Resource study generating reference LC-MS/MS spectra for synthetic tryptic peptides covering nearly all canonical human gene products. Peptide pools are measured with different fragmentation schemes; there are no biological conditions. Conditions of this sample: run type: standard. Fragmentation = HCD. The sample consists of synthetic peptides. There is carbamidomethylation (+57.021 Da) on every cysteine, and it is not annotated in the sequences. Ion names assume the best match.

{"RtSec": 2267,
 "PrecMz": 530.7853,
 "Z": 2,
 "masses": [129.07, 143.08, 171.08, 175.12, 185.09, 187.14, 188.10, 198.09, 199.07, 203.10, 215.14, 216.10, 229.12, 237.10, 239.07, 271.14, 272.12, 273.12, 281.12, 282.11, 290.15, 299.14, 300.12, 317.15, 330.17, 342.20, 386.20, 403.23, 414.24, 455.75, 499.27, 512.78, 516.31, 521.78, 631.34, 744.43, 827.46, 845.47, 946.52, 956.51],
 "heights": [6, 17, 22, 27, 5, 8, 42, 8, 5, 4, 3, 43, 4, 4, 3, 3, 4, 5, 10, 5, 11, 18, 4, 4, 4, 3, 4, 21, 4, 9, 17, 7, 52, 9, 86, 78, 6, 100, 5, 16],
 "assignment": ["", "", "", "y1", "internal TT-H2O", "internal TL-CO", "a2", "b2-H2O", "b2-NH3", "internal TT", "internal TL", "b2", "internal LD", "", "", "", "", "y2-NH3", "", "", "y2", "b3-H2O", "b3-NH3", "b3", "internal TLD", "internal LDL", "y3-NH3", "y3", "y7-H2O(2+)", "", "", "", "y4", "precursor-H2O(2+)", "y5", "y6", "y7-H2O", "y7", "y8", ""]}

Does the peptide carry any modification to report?
Negative.

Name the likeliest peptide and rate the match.
NTTLDLLDR
Posterior probability: 0.99
Lower-ranked matches: -